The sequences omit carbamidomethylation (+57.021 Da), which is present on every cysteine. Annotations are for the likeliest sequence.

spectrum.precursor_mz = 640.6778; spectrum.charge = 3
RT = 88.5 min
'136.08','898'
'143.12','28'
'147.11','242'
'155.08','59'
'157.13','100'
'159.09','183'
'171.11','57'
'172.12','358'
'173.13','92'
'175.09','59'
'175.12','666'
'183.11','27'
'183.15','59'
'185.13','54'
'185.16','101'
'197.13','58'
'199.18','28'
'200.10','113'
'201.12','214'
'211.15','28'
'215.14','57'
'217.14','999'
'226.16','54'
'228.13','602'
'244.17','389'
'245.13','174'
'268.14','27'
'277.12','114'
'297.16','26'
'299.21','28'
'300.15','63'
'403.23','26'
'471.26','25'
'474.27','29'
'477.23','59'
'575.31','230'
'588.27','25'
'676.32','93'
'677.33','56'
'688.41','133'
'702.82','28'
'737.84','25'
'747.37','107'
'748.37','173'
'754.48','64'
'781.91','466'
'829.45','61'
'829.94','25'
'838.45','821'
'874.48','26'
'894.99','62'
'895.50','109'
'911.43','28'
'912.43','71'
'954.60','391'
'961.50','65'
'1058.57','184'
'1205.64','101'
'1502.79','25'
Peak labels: [(157.13, "internal AL-CO"), (159.09, "imm(W)"), (173.13, "internal IS-CO"), (175.12, "y1"), (183.11, "internal IS-H2O"), (185.13, "internal AL"), (197.13, "internal LT-H2O"), (201.12, "internal IS"), (215.14, "internal LT"), (217.14, "a2"), (245.13, "b2"), (300.15, "internal ALD"), (403.23, "y3"), (471.26, "b8-H2O^2+"), (474.27, "y4"), (575.31, "y5"), (688.41, "y6"), (781.91, "y13^2+"), (829.45, "y14-H2O^2+"), (829.94, "y14-NH3^2+"), (838.45, "y14^2+"), (874.48, "y7"), (894.99, "y15^2+"), (895.50, "y15^2+ isotope"), (961.50, "y8"), (1058.57, "y9"), (1205.64, "y10")]
Peptide candidates: {"MIISNRFPSWLTALDR": "99%"}
Chemical formula: C87H138N24O23S; Calculated mass: 1919.0087 Da; Mass error: +1.5 ppm; Intensity explained: 53%; Bond coverage: 12 of 15; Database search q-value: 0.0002; Neutral mass: 1919.012 Da; Stretches of unproven order: S4-R6, L14-D15

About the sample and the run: The sample analysed here came from Arabidopsis thaliana. Sample conditions: strain: Col-0; material: roots; treatment: naphthyl acetic acid; dose: 5 µM; time: 3 days after treatment (17 days growth); medium: 0.3x Murashige and Skoog, 1% sucrose, liquid; extract: anti-GFP co-immunoprecipitation of crosslinked microsomes. Enzyme used for proteolysis: trypsin. Acquired on Q Exactive.